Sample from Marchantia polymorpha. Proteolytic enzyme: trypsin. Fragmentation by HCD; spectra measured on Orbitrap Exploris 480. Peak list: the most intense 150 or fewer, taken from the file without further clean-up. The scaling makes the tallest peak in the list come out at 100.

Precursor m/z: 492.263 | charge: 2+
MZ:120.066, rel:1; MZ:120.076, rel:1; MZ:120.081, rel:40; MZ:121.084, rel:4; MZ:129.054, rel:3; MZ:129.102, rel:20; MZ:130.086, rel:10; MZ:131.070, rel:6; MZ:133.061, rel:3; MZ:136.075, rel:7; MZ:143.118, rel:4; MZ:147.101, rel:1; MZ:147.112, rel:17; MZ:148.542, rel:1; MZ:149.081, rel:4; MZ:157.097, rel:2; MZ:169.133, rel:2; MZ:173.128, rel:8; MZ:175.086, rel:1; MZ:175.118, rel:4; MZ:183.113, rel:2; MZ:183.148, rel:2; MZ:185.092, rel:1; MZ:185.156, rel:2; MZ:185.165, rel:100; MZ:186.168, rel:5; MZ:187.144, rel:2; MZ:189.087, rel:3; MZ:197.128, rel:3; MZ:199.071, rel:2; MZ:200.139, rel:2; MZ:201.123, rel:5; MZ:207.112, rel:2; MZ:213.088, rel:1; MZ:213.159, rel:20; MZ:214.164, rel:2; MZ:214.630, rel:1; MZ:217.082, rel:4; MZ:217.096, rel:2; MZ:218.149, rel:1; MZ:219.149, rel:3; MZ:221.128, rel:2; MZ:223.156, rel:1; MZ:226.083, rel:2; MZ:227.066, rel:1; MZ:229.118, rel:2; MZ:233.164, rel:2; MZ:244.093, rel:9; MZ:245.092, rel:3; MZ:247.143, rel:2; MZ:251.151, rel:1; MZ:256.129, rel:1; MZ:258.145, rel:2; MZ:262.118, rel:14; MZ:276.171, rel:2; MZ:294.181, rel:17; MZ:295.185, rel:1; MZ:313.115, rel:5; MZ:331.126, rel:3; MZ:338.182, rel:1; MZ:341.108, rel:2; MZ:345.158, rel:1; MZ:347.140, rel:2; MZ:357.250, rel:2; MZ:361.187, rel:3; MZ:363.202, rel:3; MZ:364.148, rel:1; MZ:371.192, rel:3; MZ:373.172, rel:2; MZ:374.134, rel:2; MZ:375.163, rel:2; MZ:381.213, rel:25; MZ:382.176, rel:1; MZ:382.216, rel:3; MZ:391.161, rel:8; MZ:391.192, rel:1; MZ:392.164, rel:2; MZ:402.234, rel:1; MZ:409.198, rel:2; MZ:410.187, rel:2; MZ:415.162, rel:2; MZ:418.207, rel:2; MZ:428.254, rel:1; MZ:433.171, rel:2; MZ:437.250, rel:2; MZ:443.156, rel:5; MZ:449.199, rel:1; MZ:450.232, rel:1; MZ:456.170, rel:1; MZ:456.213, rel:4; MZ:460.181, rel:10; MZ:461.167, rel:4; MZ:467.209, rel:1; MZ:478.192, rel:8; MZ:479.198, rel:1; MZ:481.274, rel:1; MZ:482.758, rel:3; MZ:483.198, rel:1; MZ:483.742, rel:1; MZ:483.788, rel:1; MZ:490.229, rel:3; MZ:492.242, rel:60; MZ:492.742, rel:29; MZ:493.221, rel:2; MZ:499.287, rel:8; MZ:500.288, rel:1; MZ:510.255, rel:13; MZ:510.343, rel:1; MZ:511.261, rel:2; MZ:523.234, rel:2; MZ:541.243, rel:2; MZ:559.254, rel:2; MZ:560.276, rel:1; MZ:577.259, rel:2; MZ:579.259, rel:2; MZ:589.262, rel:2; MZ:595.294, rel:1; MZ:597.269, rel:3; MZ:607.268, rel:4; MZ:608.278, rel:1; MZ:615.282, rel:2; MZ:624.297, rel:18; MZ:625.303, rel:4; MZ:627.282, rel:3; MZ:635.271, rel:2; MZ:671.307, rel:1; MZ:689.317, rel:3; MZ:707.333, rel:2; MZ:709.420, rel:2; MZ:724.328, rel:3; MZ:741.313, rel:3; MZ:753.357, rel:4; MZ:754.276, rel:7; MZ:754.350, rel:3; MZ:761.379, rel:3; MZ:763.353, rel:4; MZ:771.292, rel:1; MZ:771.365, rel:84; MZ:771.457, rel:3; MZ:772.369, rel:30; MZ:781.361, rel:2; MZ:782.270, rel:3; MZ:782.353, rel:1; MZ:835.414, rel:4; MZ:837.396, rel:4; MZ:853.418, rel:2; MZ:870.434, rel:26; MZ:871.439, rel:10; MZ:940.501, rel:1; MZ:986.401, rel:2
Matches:
  IVFNESFK: 99%
Modified residues: none
Molecular formula: C47H70N10O13
Calculated mass: 982.5124 Da
Share of listed intensity explained: 68%
Cleavages seen: 7 of 7
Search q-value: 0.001
Protein match: C2 NT-type domain-containing protein (AXG93_2884s1090, A0A176WNA3)
Position in protein: 63-70
Observed mass: 982.511 Da
Order not fixed by the main ion series: none
Explained peaks:
- imm(F), 120.081
- imm(F) 13C, 121.084
- y1-H2O, 129.102
- y1-NH3, 130.086
- y1, 147.112
- a2, 185.165
- a2 13C, 186.168
- int. ES-CO, 189.087
- int. ES-H2O, 199.071
- b2, 213.159
- b2 13C, 214.164
- int. ES, 217.082
- int. VF-CO, 219.149
- int. NE-H2O, 226.083
- int. NE, 244.093
- int. VF, 247.143
- int. FN, 262.118
- y2-H2O, 276.171
- y2, 294.181
- y2 13C, 295.185
- int. NES-H2O, 313.115
- int. NES, 331.126
- int. VFN, 361.187
- y3-H2O, 363.202
- int. ESF, 364.148
- y3, 381.213
- y3 13C, 382.216
- int. FNE, 391.161
- int. FNE 13C, 392.164
- int. FNES, 478.192
- int. FNES 13C, 479.198
- int. VFNE, 490.229
- y4-H2O, 492.242
- y4, 510.255
- y4 13C, 511.261
- y5-NH3, 607.268
- y5, 624.297
- y5 13C, 625.303
- y6-H2O, 753.357
- y6, 771.365
- y6 13C, 772.369
- y7, 870.434
- y7 13C, 871.439